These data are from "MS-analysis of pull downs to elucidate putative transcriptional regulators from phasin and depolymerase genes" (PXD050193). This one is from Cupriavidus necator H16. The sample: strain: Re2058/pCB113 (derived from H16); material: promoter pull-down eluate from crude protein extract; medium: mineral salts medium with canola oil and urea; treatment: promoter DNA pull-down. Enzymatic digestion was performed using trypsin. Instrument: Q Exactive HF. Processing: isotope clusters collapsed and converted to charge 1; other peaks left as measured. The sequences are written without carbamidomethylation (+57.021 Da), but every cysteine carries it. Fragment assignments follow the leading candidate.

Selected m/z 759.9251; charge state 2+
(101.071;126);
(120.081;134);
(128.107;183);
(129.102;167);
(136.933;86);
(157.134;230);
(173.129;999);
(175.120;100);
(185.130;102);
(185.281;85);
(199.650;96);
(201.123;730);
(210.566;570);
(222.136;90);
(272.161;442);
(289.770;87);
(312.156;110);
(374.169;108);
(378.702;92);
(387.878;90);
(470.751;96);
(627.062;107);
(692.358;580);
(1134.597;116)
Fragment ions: 173.129 [a2] | 201.123 [b2] | 692.358 [y6] | 272.161 [b3] | 157.134 [AI-CO internal] | 129.102 [y1-H2O] | 120.081 [immonium F] | 1134.597 [y10] | 374.169 [PFE internal] | 185.130 [AI internal]
Candidate: TVAIDTLLPFEATK
Chance of being right: 0.90
Modifications: none
Formula: C70H115N15O22
Mass error: +1.0 ppm
Intensity explained: 65%
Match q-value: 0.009
Organism: Cupriavidus necator
Neutral mass: 1517.836 Da
Residues the ladder does not order: T1-V2, D5-L8, P9-K14